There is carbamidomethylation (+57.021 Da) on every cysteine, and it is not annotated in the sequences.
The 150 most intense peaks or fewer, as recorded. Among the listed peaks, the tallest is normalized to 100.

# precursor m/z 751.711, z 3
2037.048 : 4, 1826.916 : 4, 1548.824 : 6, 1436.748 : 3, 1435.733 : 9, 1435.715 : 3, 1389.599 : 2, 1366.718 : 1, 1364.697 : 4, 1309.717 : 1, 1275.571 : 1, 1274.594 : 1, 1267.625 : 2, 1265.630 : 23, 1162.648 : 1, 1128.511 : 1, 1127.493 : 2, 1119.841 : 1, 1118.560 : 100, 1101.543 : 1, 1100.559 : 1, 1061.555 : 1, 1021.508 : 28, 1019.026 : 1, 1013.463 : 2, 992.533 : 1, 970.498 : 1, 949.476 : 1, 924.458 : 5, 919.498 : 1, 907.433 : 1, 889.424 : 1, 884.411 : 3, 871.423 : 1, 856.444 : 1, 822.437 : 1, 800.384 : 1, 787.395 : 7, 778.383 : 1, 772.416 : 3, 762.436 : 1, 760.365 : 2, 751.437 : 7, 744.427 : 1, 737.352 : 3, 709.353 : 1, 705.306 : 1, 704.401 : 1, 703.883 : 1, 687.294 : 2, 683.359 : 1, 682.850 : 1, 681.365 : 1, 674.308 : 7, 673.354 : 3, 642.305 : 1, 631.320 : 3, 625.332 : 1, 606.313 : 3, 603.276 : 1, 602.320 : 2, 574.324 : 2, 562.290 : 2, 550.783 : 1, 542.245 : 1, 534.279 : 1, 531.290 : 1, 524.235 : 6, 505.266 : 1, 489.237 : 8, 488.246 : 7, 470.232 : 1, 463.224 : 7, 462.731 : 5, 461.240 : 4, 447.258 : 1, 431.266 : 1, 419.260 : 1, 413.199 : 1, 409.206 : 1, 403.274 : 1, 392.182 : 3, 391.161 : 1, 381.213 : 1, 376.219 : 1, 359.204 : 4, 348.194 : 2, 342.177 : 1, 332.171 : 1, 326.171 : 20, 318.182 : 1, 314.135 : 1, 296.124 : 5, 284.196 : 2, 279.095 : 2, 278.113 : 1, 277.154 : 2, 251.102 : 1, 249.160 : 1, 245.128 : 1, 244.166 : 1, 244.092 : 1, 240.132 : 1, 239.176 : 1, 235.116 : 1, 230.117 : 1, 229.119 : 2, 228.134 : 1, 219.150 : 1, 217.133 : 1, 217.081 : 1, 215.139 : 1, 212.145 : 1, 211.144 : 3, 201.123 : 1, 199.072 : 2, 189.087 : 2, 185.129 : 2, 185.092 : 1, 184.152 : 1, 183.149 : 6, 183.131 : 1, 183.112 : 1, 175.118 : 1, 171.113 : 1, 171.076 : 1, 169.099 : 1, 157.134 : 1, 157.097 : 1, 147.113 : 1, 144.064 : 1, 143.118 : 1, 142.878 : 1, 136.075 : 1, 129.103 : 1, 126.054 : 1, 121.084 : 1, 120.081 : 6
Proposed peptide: ESPLDYIAVFPPHIADEPSR (confident)
Chemical formula: C103H153N25O32 | Backbone bonds with an ion: 17 of 19 | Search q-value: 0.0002 | Protein: Flavin reductase (NADPH) (LOC113504959, A0A7E5WRL5) | Order not fixed by the main ion series: E1-S2, P18-S19
Fragment matches:
ion	m/z
imm. F	120.081
imm. F isotope	121.084
imm. Y	136.075
int(AV-28)	143.118
int(SP-28)	157.097
int(IA-28)	157.134
int(AV)	171.113
y(1)	175.118
int(PL-28)	183.149
int(PL-28) isotope	184.152
int(SP)	185.092
int(IA)	185.129
a(2)	189.087
b(2)-18	199.072
int(LD-28)	201.123
int(PL)	211.144
int(PL) isotope	212.145
b(2)	217.081
int(LD)	229.119
y(2)-17	245.128
int(YI-28)	249.160
int(DY-28)	251.102
int(YI)	277.154
int(DY)	279.095
int(IAV)	284.196
b(3)-18	296.124
b(3)	314.135
int(AVF)	318.182
int(PLD)	326.171
int(PPH)	332.171
y(3)-17	342.177
int(YIA)	348.194
y(3)	359.204
int(LDY)	392.182
b(4)-18	409.206
int(IAVF)	431.266
int(YIAV)	447.258
y(8)^2+	462.731
y(4)-18	470.232
y(4)	488.246
int(PLDY)	489.237
int(LDYI)	505.266
b(5)-18	524.235
b(5)	542.245
y(10)-18^2+	550.783
int(PLDYI)	602.320
y(5)	603.276
int(PPHIAD)	631.320
int(PLDYIA)	673.354
y(6)	674.308
y(12)^2+	682.850
b(6)-18	687.294
b(6)	705.306
y(7)	787.395
b(7)-18	800.384
y(15)^2+	856.444
b(8)-18	871.423
b(8)	889.424
y(8)-17	907.433
y(8)	924.458
y(17)^2+	970.498
y(18)^2+	1019.026
y(9)	1021.508
y(10)-18	1100.559
y(10)-17	1101.543
y(10)	1118.560
y(11)	1265.630
y(12)	1364.697
y(13)	1435.733
y(13) isotope	1436.748
y(14)	1548.824
y(16)	1826.916
y(18)	2037.048

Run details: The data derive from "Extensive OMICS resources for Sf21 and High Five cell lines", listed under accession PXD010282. Species in the dataset: Spodoptera frugiperda and Trichoplusia ni. Sample details: strain: High Five; material: cells; extract: tryptic peptides, high pH reversed-phase prefractionated; method: MaxQuant Andromeda peak list, HCD FTMS. Peptides were produced with trypsin as the protease. The software merged each recognised isotope cluster into one peak at charge 1.